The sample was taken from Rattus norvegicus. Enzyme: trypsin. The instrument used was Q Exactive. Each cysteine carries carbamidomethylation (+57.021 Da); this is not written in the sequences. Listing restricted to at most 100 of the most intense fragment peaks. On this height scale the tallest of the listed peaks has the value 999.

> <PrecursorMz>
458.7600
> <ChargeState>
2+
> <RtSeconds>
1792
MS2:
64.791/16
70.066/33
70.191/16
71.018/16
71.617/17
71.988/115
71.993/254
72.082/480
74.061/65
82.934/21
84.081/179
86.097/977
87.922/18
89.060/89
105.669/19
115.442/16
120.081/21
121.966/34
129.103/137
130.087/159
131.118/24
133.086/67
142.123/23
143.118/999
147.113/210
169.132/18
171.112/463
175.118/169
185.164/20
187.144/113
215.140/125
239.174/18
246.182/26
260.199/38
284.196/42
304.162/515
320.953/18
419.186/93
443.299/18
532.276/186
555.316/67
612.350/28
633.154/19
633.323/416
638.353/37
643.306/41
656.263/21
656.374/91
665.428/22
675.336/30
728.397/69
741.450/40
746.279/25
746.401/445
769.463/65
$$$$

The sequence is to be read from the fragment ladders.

Precursor: m/z 458.7600; charge: 2+; neutral mass: 915.505 Da.

y series, C-terminal residue first, counted from water plus a proton (19.018):
y1 175.118: +156.100 = R
y2 304.162: +129.044 = E
y3 419.186: +115.024 = D
y4 532.276: +113.090 = L/I
y5 633.323: +101.047 = T
y6 746.401: +113.078 = L/I
Going from the last y ion to the whole peptide (MH+): 170.11 = a gap that may be A + V, or G + L/I (this step gives no order)

Beginning at a proton (1.007), read the b ions from the N-terminus:
b2 171.112: +170.105 = a gap that may be A + V, or G + L/I (this step gives no order)
b3 284.196: +113.084 = L/I

So far the sequence reads <170.105>LTLDER, with masses in place of the unread parts. Read L as L or I.

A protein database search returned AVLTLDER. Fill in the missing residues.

170.105 = AV (calculated 170.106)
The whole peptide comes to 915.503 Da, against 915.505 measured.

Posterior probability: 0.99
Assignments: Imm-V at 72.082, Imm-T at 74.061, Imm-L/I at 86.097, a2 at 143.118, b2 at 171.112, y1 at 175.118, internal LT-CO at 187.144, internal LT at 215.140, b3 at 284.196, y2 at 304.162, y3 at 419.186, y4 at 532.276, y5 at 633.323, y6-H2O at 728.397, y6 at 746.401